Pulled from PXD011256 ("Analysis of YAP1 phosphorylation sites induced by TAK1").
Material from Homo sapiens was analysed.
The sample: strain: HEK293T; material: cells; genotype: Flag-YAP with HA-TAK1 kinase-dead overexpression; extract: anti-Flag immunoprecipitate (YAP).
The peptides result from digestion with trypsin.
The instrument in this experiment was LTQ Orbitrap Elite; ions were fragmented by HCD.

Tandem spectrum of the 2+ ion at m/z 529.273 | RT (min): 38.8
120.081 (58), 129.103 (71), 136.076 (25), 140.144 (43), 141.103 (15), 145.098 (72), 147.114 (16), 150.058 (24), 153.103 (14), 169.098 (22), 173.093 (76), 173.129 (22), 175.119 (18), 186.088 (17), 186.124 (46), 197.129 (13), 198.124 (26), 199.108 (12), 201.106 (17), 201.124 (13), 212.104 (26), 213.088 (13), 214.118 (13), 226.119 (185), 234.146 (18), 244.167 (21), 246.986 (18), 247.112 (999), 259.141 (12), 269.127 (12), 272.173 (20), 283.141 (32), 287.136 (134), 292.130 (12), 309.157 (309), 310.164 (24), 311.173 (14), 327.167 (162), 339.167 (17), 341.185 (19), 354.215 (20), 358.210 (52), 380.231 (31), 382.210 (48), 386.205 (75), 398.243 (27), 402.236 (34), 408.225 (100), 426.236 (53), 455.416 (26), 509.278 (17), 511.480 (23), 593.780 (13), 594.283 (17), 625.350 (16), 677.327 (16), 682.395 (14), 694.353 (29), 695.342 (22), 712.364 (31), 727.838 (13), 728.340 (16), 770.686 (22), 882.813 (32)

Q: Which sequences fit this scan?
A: TANVPQTVPM
Assignment confidence: 99%

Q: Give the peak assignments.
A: 145.098 -> a(2) | 150.058 -> y(1) | 173.093 -> b(2) | 173.129 -> TV-CO internal | 186.088 -> AN internal | 186.124 -> NV-CO internal | 197.129 -> VP internal | 198.124 -> PQ-CO internal | 201.124 -> TV internal | 214.118 -> NV internal | 226.119 -> PQ internal | 247.112 -> y(2) | 259.141 -> a(3) | 269.127 -> b(3)-H2O | 287.136 -> b(3) | 309.157 -> PQT-H2O internal | 311.173 -> NVP internal | 327.167 -> PQT internal | 358.210 -> a(4) | 382.210 -> ANVP internal | 386.205 -> b(4) | 426.236 -> VPQT internal | 694.353 -> b(7)-H2O | 695.342 -> b(7)-NH3 | 712.364 -> b(7)